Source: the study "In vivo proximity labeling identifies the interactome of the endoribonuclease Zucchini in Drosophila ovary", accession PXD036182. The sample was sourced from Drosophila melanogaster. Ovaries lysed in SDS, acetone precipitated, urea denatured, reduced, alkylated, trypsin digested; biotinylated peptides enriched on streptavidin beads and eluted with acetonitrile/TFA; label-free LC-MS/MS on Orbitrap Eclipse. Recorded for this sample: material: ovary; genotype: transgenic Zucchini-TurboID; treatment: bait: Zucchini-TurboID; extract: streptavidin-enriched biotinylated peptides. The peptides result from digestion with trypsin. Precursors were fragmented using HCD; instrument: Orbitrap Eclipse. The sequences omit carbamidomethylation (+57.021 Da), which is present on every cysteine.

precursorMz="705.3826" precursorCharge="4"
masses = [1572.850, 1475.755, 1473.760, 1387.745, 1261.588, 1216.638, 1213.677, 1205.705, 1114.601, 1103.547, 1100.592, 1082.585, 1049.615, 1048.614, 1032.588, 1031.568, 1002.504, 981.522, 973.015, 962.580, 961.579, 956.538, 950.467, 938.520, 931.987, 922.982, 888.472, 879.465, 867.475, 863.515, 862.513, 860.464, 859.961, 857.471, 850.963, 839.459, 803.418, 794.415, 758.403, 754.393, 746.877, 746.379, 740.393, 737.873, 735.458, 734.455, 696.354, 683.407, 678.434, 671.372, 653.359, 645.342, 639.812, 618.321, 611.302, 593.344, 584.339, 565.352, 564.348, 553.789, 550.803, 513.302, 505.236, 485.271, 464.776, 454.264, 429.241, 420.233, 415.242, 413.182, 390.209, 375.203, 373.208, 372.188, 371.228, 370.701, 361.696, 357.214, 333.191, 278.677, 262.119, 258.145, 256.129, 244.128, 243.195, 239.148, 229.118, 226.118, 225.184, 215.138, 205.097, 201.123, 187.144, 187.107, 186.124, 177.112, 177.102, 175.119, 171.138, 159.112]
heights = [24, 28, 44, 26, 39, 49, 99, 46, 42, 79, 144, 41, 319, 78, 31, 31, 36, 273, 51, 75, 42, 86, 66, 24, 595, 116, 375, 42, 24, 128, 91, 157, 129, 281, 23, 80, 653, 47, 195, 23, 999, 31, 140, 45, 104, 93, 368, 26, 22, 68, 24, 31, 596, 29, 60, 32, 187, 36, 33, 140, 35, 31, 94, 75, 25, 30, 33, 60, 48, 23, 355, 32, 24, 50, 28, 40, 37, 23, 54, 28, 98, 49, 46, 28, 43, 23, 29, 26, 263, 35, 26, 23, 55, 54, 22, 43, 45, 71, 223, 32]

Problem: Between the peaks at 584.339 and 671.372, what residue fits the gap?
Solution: The step is 87.033; serine (S) has residue mass 87.032 and matches it.

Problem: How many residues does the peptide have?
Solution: Residue count: 29.

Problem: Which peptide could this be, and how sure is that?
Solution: AGKDLVSSVVSGLLTIGDRFGGALDGSAR
Assignment confidence: 0.99

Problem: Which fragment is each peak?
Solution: y1 +R = 175.119; y3 +SA = 333.191; y4 +G = 390.209; y5 +D = 505.236; y6 +L = 618.321; y8 +GA = 746.379; y10 +FG = 950.467; y11^2 +R = 553.789; y12^2 +D = 611.302; y13^2 +G = 639.812; y14^2 +I = 696.354; y15^2 +T = 746.877; y16^2 +L = 803.418; y17^2 +L = 859.961; y18^2 +G = 888.472; y19^2 +S = 931.987; y20^2 +V = 981.522; b4 = 372.188; b5 +L = 485.271; b6 +V = 584.339; b7 +S = 671.372; b8 +S = 758.403; b9 +V = 857.471; b9^2 = 429.241; b10 +V = 956.538; b12 +SG = 1100.592; b12^2 = 550.803; b13 +L = 1213.677; y13-17 = 1261.588; y15-18^2 = 737.873; y16-18^2 = 794.415; y17-18^2 = 850.963; y18-18^2 = 879.465; y19-18^2 = 922.982; y20-17^2 = 973.015; b3-18 = 239.148; b7-18 = 653.359; b8-18 = 740.393; b8-18^2 = 370.701; b9-18 = 839.459; b9-18^2 = 420.233; b10-18 = 938.520; b12-18 = 1082.585; internal VS-28 = 159.112; internal GK = 186.124; internal VS = 187.107; internal LT-28 = 187.144; internal DL-28 = 201.123; internal LT = 215.138; internal DL = 229.118; internal KD = 244.128; internal SGL = 258.145; internal KDL = 357.214; internal SGLL = 371.228; internal VSSV = 373.208; y17^2 isotope = 860.464
Likely also present: GFGVSVQGIIIYR [z=2] - b2 = 205.097; b3 = 262.119; y4 = 564.348; y6 = 734.455; y7 = 862.513; y8 = 961.579; y9 = 1048.614